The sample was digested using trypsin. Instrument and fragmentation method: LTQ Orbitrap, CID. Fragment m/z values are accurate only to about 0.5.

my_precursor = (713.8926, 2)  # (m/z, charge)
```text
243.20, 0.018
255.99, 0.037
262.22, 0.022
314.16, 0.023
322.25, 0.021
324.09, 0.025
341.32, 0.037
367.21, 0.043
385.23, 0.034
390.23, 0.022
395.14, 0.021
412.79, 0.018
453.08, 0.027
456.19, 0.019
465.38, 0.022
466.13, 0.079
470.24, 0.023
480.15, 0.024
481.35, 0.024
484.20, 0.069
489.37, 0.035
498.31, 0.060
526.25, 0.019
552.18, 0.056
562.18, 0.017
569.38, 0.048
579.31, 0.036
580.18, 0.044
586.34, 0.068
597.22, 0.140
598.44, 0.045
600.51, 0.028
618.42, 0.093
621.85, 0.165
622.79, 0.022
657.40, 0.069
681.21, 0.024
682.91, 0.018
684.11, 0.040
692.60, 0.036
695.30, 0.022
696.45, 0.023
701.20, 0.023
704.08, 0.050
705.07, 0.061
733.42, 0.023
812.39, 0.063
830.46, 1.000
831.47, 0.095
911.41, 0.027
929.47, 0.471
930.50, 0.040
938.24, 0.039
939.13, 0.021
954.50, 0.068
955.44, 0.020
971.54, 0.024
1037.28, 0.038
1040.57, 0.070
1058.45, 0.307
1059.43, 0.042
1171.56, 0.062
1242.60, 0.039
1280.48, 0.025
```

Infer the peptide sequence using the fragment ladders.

The precursor is at m/z 713.8926, its charge is 2+, and its neutral mass is 1425.771 Da.

Take water plus a proton (19.018) as the start and read the y series from the C-terminus:
y2 262.22: +243.20 = a gap consistent with D + K/Q, or E + N, or G + W, or R + S
y3 390.23: +128.01 = K/Q
y4 489.37: +99.14 = V
y5 618.42: +129.05 = E
y6 733.42: +115.00 = D
y7 830.46: +97.04 = P
y8 929.47: +99.01 = V
y9 1058.45: +128.98 = E
y10 1171.56: +113.11 = L/I
y11 1242.60: +71.04 = A
Step from the final y ion to the whole peptide (MH+): 184.18 = a gap consistent with A + L/I, or P + S

The b ions, taken from the N-terminus, build up from a proton (1.007):
b? 498.31: +497.30 = a gap that this step does not resolve
b? 597.22: +98.91 = V

These singly charged ions give only part of the sequence: [184.18 Da]ALEVPDEV(K/Q)[243.20 Da]. L stands for leucine or isoleucine, which have the same mass.

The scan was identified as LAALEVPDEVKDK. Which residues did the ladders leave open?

The gap of 184.18 is LA, calculated 184.121.
The gap of 243.20 is DK, calculated 243.122.
Calculated mass 1425.772 Da; observed 1425.771 Da.

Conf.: near certain
Fragment annotation: y2 at 262.22, y3 at 390.23, y4 at 489.37, y5 at 618.42, y6 at 733.42, y6 2+ at 367.21, y7 at 830.46, y8 at 929.47, y8 2+ at 465.38, y9 at 1058.45, y10 at 1171.56, y10 2+ at 586.34, y11 at 1242.60, y11 2+ at 621.85, y12 2+ at 657.40, b5 at 498.31, b6 at 597.22, y7-H2O at 812.39, y8-H2O at 911.41, y9-H2O at 1040.57, b5-H2O at 480.15, b6-H2O at 579.31, a4 at 341.32, a5 at 470.24, a6 at 569.38, y7 M+1 at 831.47, y8 M+1 at 930.50, y9 M+1 at 1059.43